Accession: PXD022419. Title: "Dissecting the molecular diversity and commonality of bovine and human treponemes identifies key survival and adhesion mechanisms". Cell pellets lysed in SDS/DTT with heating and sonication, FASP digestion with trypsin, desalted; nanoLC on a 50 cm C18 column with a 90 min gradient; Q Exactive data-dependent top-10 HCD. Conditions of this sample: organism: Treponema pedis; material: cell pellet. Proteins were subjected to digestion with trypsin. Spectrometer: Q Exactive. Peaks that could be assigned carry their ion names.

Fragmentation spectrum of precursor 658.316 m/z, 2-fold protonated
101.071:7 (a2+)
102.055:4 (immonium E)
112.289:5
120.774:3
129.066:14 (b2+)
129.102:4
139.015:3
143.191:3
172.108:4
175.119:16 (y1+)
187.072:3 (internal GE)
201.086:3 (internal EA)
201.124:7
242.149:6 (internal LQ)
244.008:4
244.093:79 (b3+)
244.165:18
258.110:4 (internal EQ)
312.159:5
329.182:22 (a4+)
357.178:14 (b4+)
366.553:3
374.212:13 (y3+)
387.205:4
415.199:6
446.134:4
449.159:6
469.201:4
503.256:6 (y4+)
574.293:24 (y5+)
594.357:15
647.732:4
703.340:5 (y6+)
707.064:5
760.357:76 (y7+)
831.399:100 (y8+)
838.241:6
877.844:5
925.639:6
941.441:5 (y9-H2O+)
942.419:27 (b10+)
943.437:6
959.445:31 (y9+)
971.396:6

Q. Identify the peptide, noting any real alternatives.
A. AGDLQAGEAEQAR
Estimated confidence: firm

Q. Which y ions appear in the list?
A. y1, y3, y4, y5, y6, y7, y8 and y9.

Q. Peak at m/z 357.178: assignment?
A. That peak, m/z 357.178, is b4+: the first 4 residues (AGDL), charge 1+.

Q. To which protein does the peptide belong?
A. Sodium:dicarboxylate symporter (TPE_2010, S6A8V4, Treponema pedis), residues 139 to 151.

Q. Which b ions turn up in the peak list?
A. b2, b3, b4 and b10.